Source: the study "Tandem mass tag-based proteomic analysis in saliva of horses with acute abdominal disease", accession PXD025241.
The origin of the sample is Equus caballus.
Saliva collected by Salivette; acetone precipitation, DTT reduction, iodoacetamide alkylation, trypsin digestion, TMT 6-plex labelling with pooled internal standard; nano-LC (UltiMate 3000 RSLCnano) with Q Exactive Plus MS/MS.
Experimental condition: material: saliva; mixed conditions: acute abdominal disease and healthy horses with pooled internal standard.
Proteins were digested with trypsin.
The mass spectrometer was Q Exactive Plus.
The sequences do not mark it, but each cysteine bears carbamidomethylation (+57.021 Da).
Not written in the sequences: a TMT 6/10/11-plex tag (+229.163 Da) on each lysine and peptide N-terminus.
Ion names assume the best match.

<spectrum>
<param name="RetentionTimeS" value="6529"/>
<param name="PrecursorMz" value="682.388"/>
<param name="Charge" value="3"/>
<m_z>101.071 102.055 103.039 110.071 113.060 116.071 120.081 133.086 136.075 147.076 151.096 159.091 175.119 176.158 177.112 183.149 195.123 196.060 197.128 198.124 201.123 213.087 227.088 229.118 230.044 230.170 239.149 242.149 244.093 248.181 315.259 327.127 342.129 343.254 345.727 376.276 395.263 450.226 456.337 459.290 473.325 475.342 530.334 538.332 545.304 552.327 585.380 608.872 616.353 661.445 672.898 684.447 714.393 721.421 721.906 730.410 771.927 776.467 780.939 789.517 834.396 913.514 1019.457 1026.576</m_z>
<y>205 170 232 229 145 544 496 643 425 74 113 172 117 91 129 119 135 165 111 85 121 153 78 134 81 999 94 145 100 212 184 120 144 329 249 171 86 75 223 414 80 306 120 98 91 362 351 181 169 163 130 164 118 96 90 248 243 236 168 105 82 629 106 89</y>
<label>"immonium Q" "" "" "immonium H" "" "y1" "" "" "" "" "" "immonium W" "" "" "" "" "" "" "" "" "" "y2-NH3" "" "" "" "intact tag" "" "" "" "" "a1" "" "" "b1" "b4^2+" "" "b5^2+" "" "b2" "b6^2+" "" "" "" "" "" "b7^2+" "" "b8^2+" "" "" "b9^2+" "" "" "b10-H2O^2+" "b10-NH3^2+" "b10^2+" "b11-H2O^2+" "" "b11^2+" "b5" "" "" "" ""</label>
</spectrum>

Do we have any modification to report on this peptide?
Negative.

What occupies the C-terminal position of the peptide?
Proline (P).

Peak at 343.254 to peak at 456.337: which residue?
The difference is 113.083, which corresponds to leucine or isoleucine (L/I), residue mass 113.084.

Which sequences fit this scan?
LIPHVQWIQDTIAANP
Chance of being right: 0.90

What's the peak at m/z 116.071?
The ion y1 accounts for m/z 116.071: the last residue (P), charge 1+.

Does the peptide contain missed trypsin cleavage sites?
Count: 0.

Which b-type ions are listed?
b1, b2, b4, b5, b6, b7, b8, b9, b10 and b11.